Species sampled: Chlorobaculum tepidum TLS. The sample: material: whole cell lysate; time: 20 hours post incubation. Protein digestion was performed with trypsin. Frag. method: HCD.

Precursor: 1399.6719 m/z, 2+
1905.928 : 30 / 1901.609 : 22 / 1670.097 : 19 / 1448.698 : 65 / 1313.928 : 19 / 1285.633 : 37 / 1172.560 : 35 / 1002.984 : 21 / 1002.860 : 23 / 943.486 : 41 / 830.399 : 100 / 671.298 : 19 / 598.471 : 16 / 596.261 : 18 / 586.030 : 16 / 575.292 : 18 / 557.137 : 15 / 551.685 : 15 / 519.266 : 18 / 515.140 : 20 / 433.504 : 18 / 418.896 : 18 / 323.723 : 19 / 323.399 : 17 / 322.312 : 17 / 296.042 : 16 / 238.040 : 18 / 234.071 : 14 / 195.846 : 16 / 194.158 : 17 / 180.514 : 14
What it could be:
  GTNAYTWVEQTVYINDIPSNELDR (90%)
Theoretical neutral mass: 2797.3195 Da; Backbone bonds with an ion: 7 of 23; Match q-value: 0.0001; Observed mass: 2797.329 Da
Ions assigned: 830.40 y7, 943.49 y8, 1172.56 y10, 1285.63 y11, 1448.70 y12, 1905.93 y16, 1002.98 y17 2+